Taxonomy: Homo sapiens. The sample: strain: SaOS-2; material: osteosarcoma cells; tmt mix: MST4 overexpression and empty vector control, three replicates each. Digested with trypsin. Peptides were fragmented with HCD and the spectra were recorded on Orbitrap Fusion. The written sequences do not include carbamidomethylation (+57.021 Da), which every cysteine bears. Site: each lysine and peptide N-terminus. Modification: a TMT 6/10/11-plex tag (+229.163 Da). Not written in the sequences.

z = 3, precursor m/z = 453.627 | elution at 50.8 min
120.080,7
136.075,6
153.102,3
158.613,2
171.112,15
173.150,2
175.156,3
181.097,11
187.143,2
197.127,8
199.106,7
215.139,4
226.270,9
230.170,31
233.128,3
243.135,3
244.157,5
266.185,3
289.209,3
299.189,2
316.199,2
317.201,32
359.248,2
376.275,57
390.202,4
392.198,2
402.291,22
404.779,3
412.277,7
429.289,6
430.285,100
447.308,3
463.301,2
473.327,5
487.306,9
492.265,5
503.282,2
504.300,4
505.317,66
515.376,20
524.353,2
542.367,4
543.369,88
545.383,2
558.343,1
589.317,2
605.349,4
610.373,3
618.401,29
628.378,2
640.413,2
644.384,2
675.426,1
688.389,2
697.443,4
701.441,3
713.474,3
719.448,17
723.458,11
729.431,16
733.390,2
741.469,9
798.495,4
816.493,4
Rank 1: SLIPTLEK
Match confidence: near certain
Mods: only the fixed ones | Calculated mass: 1357.8586 Da | Matched intensity: 82% | Bonds covered: 7 of 7 | Precursor neutral mass: 1357.859 Da
Explained peaks: 376.275 -> y1, 505.317 -> y2, 618.401 -> y3, 719.448 -> y4, 816.493 -> y5, 317.201 -> b1, 430.285 -> b2, 543.369 -> b3, 741.469 -> b5, 359.248 -> y1-NH3, 487.306 -> y2-H2O, 244.157 -> y2-H2O^2+, 701.441 -> y4-H2O, 798.495 -> y5-H2O, 412.277 -> b2-H2O, 723.458 -> b5-H2O, 289.209 -> a1, 402.291 -> a2, 515.376 -> a3, 713.474 -> a5, 171.112 -> int. PT-CO, 181.097 -> int. PT-H2O, 187.143 -> int. TL-CO, 197.127 -> int. TL-H2O, 199.106 -> int. PT, 215.139 -> int. TL, 243.135 -> int. LE, 230.170 -> cleaved tag